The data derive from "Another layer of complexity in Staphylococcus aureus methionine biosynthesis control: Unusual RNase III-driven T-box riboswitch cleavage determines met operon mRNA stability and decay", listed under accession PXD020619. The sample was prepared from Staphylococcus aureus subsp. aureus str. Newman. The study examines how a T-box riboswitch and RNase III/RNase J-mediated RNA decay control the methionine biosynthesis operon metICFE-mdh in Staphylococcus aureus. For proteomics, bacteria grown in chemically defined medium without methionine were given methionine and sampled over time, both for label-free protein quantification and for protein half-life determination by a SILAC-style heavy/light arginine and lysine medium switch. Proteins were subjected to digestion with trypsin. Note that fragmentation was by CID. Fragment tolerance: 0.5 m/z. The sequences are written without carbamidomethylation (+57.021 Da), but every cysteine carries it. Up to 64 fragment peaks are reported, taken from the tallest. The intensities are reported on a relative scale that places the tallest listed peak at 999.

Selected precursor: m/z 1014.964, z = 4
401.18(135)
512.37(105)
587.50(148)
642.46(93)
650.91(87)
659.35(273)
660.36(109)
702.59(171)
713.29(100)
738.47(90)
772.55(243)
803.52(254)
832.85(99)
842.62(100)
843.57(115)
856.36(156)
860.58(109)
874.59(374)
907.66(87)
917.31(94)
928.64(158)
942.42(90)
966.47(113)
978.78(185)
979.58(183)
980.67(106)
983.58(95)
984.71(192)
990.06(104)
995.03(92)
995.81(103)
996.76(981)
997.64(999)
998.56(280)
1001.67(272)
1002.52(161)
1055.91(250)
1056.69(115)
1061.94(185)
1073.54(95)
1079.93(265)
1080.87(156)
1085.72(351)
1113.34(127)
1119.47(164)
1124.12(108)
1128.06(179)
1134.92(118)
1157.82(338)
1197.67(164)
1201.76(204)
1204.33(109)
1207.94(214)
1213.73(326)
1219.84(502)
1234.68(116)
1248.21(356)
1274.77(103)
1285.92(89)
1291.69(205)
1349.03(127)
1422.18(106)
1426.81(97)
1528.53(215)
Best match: K(+8.01)SGSTGFGTSVNTSSNATSK(+8.01)DESFTSNSSNAQATDSVSER(+10.01), 0.90
Calculated monoisotopic mass: 4055.8274 Da
Share of listed intensity explained: 32%
Measured neutral mass: 4055.827 Da
Order taken from the database: K1-S23, S29-N30, S36-V37, S38-R40
Peak assignments: [(401.18, "y3+ +SER(+10.01)"), (587.50, "y5+ +SV"), (702.59, "y6+ +D"), (803.52, "y7+ +T"), (874.59, "y8+ +A"), (1073.54, "y10+ +AQ"), (1274.77, "y12+ +SN"), (738.47, "y14++ +NS"), (1124.12, "b23++"), (1197.67, "b24++ +F"), (1248.21, "b25++ +T"), (1349.03, "b27++ +SN"), (995.81, "b30+++ +SSN"), (1528.53, "b31++ +A"), (1085.72, "b33+++ +QA"), (1119.47, "b34+++ +T"), (1157.82, "b35+++ +D"), (1219.84, "b37+++ +SV"), (1426.81, "b29-H2O++"), (832.85, "b25+++ or y16++")]